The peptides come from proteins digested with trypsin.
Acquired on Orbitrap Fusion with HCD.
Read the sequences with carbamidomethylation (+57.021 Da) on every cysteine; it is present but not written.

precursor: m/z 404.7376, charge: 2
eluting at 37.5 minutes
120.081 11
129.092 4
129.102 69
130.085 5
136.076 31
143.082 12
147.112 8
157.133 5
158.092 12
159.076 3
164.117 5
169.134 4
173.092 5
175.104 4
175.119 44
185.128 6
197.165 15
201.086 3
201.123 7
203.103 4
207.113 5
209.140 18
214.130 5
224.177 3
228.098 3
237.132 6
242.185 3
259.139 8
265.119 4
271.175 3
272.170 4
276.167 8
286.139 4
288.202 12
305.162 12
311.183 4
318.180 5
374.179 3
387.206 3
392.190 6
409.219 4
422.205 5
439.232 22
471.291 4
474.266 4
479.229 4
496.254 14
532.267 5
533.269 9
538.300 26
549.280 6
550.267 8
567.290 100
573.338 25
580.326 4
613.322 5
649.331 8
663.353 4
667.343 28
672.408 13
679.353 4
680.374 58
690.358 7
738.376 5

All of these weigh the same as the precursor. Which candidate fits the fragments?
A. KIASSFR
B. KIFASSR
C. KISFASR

Select A (KIASSFR). The number of matched b and y ions is 6 for A, 4 for B and 4 for C.

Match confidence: secure, 99%
Assigned peaks: 120.081 -> Imm-F | 158.092 -> y1-NH3 | 175.119 -> y1 | 224.177 -> b2-H2O | 242.185 -> b2 | 305.162 -> y2-NH3 | 392.190 -> y3-NH3 | 409.219 -> y3 | 479.229 -> y4-NH3 | 496.254 -> y4 | 549.280 -> y5-H2O | 550.267 -> y5-NH3 | 567.290 -> y5 | 663.353 -> y6-NH3 | 680.374 -> y6